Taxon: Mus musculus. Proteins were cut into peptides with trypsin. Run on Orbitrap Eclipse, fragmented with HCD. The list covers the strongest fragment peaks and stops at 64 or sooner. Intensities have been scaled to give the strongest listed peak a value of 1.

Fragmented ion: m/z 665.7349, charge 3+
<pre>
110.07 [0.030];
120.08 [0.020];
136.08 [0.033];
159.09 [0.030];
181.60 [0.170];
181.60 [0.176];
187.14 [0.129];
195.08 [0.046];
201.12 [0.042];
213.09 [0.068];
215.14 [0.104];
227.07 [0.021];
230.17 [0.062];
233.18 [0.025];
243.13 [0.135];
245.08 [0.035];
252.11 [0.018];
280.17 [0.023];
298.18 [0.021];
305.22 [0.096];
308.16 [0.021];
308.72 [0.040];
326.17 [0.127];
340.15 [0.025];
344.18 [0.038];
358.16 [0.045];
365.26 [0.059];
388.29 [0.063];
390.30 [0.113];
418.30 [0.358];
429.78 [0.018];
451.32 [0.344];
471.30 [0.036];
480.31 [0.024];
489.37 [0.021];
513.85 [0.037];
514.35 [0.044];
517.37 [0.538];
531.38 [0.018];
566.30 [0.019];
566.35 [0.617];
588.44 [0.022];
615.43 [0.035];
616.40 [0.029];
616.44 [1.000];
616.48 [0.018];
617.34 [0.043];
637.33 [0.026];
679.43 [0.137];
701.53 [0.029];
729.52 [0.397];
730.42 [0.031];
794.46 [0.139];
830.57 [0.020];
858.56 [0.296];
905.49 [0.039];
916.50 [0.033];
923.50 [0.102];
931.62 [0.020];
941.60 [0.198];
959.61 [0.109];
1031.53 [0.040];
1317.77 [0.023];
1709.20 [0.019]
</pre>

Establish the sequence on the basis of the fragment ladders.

A neutral mass of 1994.183 Da follows from the precursor at m/z 665.7349 with charge 3+.

From a start of water plus a proton (19.018), the y ions read from the C-terminal end:
y1 451.32: +432.30 = K(+304.21)
y2 566.35: +115.03 = D
y3 679.43: +113.08 = L/I
y4 794.46: +115.03 = D
y5 923.50: +129.04 = E
From the last y ion to the intact peptide (MH+): 1071.69 = an unassigned stretch

Starting from a proton (1.007), the b series reads from the N-terminus:
b1 418.30: +417.29 = L/I with the terminal +304.21
b2 517.37: +99.07 = V
b3 616.44: +99.07 = V
b4 729.52: +113.08 = L/I
b5 858.56: +129.04 = E
b6 959.61: +101.05 = T

The complement of y 923.50 lies 113.09 from b 959.61: L/I

matched_peptide = [TMTpro]-IVVLETLEDIDK[TMTpro]; calculated_mass = 1994.180 Da. Note that the steps do not separate L from I.

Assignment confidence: almost certain, 99%
Marked peaks:
| m/z | ion |
|---|---|
| 451.32 | y1 |
| 566.35 | y2 |
| 679.43 | y3 |
| 794.46 | y4 |
| 923.50 | y5 |
| 418.30 | b1 |
| 517.37 | b2 |
| 616.44 | b3 |
| 729.52 | b4 |
| 858.56 | b5 |
| 959.61 | b6 |
| 905.49 | y5-H2O |
| 941.60 | b6-H2O |
| 390.30 | a1 |
| 489.37 | a2 |
| 588.44 | a3 |
| 701.53 | a4 |
| 830.57 | a5 |
| 931.62 | a6 |
| 187.14 | internal TL-CO |
| 215.14 | internal TL |
| 227.07 | internal ED-H2O |
| 243.13 | internal LE |
| 245.08 | internal ED |
| 326.17 | internal LET-H2O |
| 340.15 | internal LED-H2O |
| 344.18 | internal LET |
| 358.16 | internal LED |
| 305.22 | cleaved tag |